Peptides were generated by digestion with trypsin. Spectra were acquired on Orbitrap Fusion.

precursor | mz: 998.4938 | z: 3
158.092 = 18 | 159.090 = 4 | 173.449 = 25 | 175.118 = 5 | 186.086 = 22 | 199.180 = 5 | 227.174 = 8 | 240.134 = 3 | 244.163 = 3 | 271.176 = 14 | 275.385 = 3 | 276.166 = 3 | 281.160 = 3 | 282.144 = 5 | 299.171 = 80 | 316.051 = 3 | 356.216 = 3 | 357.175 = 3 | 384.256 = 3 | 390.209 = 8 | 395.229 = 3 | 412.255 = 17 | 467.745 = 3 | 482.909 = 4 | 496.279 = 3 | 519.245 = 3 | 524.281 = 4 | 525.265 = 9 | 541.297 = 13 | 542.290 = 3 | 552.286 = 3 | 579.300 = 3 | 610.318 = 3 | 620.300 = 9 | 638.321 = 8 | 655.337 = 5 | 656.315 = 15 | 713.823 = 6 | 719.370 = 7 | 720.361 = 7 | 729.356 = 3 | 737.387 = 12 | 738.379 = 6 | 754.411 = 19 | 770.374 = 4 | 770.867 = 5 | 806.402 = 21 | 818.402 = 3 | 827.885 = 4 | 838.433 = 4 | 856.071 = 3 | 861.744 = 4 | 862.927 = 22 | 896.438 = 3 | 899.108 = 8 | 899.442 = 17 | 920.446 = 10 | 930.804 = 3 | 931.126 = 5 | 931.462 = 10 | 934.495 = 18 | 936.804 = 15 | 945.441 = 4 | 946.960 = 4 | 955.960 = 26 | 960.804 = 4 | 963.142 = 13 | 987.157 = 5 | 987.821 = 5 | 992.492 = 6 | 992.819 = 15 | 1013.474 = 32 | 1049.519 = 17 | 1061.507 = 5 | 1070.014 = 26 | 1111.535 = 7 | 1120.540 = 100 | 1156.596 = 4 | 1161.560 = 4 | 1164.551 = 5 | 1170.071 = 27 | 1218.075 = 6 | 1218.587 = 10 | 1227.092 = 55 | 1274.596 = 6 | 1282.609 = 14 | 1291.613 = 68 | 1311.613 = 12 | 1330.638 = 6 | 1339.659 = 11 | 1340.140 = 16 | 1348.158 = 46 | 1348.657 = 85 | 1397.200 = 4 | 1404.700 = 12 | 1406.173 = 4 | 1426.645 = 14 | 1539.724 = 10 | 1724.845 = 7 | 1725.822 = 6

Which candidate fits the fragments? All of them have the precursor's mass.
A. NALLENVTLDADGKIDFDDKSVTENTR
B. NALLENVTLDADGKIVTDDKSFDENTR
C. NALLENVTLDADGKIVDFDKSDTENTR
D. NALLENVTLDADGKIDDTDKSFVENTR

Result: A, NALLENVTLDADGKIDFDDKSVTENTR.

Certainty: high
Fragment matches: a2+ (158.09) | y1+ (175.12) | b2+ (186.09) | LL-CO internal (199.18) | LL internal (227.17) | a3+ (271.18) | y2+ (276.17) | b3-H2O+ (281.16) | b3-NH3+ (282.14) | b3+ (299.17) | LLE internal (356.22) | LEN internal (357.18) | y3+ (390.21) | b4-NH3+ (395.23) | b4+ (412.26) | y8++ (467.75) | y9++ (525.27) | b5+ (541.30) | y5+ (620.30) | b6-NH3+ (638.32) | b6+ (655.34) | y11++ (656.32) | y12++ (713.82) | y6+ (719.37) | b7-NH3+ (737.39) | b7+ (754.41) | y13++ (770.37) | y7+ (806.40) | b8-NH3+ (838.43) | y15++ (862.93) | y24+++ (899.11) | y24+++ isotope (899.44) | y16++ (920.45) | y8+ (934.50) | y25+++ (936.80) | y17-H2O++ (946.96) | y17++ (955.96) | prec-H2O+++ (992.49) | prec-NH3+++ (992.82) | y18++ (1013.47) | y9+ (1049.52) | y19-NH3++ (1061.51) | y19++ (1070.01) | y20-H2O++ (1111.54) | y20++ (1120.54) | y21-NH3++ (1161.56) | y10+ (1164.55) | y21++ (1170.07) | y22-H2O++ (1218.08) | y22-NH3++ (1218.59) | y22++ (1227.09) | y23-H2O++ (1282.61) | y23++ (1291.61) | y11+ (1311.61) | y24-NH3++ (1339.66) | y24++ (1348.16) | y24++ isotope (1348.66) | y25++ (1404.70) | y12+ (1426.65) | y13+ (1539.72) | y15+ (1724.85)